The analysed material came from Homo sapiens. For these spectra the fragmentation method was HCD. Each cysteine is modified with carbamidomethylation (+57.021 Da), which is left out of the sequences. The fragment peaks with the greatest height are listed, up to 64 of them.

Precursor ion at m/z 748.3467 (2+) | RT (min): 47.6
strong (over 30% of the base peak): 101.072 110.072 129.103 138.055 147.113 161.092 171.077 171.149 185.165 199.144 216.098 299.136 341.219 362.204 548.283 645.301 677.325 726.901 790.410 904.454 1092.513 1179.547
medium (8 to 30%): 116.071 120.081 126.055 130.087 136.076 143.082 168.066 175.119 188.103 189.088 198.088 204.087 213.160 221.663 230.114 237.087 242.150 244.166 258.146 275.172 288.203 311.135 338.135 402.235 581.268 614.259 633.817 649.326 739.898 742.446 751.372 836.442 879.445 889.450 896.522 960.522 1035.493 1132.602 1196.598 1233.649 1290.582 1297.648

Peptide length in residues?
It has 13 residues.

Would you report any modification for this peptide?
No modification to report.

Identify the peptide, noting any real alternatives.
STQSGMNLEWSQK
Confidence: very strong

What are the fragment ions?
immonium Q = 101.072 | y1-H2O = 129.103 | y1-NH3 = 130.087 | y1 = 147.113 | a2 = 161.092 | b2-H2O = 171.077 | int. QS-CO = 188.103 | b2 = 189.088 | int. QS-H2O = 198.088 | int. QS = 216.098 | int. TQ = 230.114 | y2-NH3 = 258.146 | y2 = 275.172 | b3-H2O = 299.136 | y3 = 362.204 | y4 = 548.283 | y10-H2O 2+ = 581.268 | y11-H2O 2+ = 645.301 | y5 = 677.325 | y6 = 790.410 | y7 = 904.454 | y8 = 1035.493 | y9 = 1092.513 | y10 = 1179.547 | y11-NH3 = 1290.582

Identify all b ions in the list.
b2.

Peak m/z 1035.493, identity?
The ion at m/z 1035.493 is y8, corresponding to the last 8 residues (MNLEWSQK), charge 1+.

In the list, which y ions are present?
y1, y2, y3, y4, y5, y6, y7, y8, y9 and y10.